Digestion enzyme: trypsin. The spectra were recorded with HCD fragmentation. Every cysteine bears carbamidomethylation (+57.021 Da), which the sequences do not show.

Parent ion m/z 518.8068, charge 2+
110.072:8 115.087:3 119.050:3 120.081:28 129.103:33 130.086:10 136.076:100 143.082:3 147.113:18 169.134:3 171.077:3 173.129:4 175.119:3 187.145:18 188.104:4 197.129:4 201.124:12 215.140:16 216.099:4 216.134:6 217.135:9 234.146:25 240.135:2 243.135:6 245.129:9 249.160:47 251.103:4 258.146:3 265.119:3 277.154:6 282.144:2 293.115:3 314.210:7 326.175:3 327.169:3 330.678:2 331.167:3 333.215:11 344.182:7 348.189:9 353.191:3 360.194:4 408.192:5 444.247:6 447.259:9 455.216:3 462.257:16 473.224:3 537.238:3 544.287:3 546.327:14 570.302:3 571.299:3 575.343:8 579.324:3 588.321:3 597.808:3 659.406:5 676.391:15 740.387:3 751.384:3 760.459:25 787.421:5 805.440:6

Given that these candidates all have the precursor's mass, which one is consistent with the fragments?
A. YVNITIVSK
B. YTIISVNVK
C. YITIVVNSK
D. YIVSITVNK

C, YITIVVNSK. Matches among the b and y ions: 3 for A, 4 for B, 8 for C and 3 for D.

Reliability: 99%
Peak assignments:
129.103,y1-H2O
130.086,y1-NH3
136.076,Imm-Y
147.113,y1
187.145,int. IT-CO
197.129,int. IT-H2O
215.140,int. IT
216.134,y2-H2O
234.146,y2
249.160,a2
277.154,b2
314.210,int. TIV
348.189,y3
360.194,b3-H2O
447.259,y4
546.327,y5
659.406,y6
760.459,y7
Further peaks fit a co-eluting peptide: NTKPFYETIEVSK (3+), giving b2 216.099, y3 333.215, y4 462.257, y5 575.343, y6 676.391, b6 751.384